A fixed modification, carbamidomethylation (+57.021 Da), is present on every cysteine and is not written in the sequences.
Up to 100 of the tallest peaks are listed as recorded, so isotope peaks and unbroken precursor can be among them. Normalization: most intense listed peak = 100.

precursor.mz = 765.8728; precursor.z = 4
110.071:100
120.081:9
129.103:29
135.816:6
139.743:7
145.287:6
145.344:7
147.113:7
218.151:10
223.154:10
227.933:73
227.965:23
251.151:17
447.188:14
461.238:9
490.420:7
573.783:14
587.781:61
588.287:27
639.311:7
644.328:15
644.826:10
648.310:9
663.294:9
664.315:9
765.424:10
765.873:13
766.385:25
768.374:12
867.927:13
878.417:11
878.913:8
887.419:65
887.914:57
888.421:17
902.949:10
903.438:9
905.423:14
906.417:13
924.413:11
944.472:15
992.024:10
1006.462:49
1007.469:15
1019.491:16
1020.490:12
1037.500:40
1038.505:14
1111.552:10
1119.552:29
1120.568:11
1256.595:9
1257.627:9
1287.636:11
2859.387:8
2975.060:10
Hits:
  KMDEYVASLHLPSFDAHLTELSDDQAK [0.99]
Elemental formula: C134H206N34O46S
Theoretical neutral mass: 3059.4546 Da
Precursor mass error: +2.4 ppm
Matched intensity: 70%
Backbone bonds with an ion: 13 of 26
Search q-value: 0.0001
Residues whose order the peaks leave open: K1-S8, P12-D15, E20-L21, S22-D23, D24-Q25
Interpreted peaks:
mz,ion
147.11,y1
218.15,y2
461.24,y4
663.29,y6
905.42,y8
1006.46,y9
1119.55,y10
1256.60,y11
664.32,y12++
887.42,y16++
924.41,b8
1037.50,b9
587.78,b10++
1287.64,b11
644.33,b11++
902.95,b16++
129.10,y1-H2O
878.42,y16-H2O++
1019.49,b9-H2O
765.87,precursor++++
223.15,internal-LH-CO
251.15,internal-LH
447.19,internal-PSFD
110.07,imm(H)
120.08,imm(F)
588.29,b10++ 13C
644.83,b11++ 13C
878.91,y16-H2O++ 13C
887.91,y16++ 13C
888.42,y16++ 13C2
1007.47,y9 13C
1020.49,b9-H2O 13C
1038.51,b9 13C

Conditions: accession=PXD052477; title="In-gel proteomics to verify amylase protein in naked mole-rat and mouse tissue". Species listed for the study: Mus musculus and Heterocephalus glaber. Tissue homogenized in RIPA, SDS-PAGE, gel bands (22-65 kDa) excised, reduced, alkylated, trypsin digested, StageTip cleanup; nanoLC C18 on Orbitrap Exploris 480 with FAIMS (-40/-60 V), DDA top 12. Sample details: extract: in-gel tryptic digest. Digest: trypsin. Setup: Orbitrap Exploris 480, HCD.